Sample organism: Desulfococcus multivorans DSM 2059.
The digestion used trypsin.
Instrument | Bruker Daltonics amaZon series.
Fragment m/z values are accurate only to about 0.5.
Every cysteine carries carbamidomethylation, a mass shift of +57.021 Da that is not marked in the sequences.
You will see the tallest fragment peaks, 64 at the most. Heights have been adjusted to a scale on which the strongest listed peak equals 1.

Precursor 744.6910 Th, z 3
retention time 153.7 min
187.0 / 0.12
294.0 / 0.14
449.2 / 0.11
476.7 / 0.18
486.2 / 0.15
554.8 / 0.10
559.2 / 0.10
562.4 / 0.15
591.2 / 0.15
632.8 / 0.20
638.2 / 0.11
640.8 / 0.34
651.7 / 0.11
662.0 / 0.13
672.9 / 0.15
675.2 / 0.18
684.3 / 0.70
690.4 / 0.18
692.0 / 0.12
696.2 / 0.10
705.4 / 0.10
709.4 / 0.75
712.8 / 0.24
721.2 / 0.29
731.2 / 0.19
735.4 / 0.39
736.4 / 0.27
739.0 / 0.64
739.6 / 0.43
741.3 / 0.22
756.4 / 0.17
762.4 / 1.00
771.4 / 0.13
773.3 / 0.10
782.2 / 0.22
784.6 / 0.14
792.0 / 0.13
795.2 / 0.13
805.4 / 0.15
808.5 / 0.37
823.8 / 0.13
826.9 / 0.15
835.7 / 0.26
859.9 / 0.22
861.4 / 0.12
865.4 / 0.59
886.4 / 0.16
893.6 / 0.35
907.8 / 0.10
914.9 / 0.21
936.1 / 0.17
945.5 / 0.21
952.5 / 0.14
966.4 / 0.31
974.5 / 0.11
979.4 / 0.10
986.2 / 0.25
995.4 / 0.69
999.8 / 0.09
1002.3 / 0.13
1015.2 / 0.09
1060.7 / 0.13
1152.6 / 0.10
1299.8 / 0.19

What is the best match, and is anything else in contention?
DNIESLTDHVGVSGVFNFGPK
Match confidence: very high, 99%
Alternatives: none

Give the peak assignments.
- 562.4: y(5)
- 709.4: y(6)
- 808.5: y(7)
- 865.4: y(8)
- 952.5: y(9)
- 554.8: y(11)++
- 672.9: y(13)++
- 449.2: y(13)+++
- 945.5: y(18)++
- 1002.3: y(19)++
- 559.2: b(5)
- 773.3: b(7)
- 591.2: b(11)++
- 640.8: b(12)++
- 684.3: b(13)++
- 712.8: b(14)++
- 762.4: b(15)++
- 966.4: b(18)++
- 995.4: b(19)++
- 756.4: b(7)-NH3
- 739.0: p-H2O+++

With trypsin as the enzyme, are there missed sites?
Missed cleavages: none.

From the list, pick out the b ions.
b5, b7, b11, b12, b13, b14, b15, b18 and b19.

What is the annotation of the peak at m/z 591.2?
Ion b(11)++ is the peak at m/z 591.2: the first 11 residues (DNIESLTDHVG), charge 2+.

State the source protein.
Extracellular ligand-binding receptor (dsmv_0921, S7U6Z0), residues 342 to 362.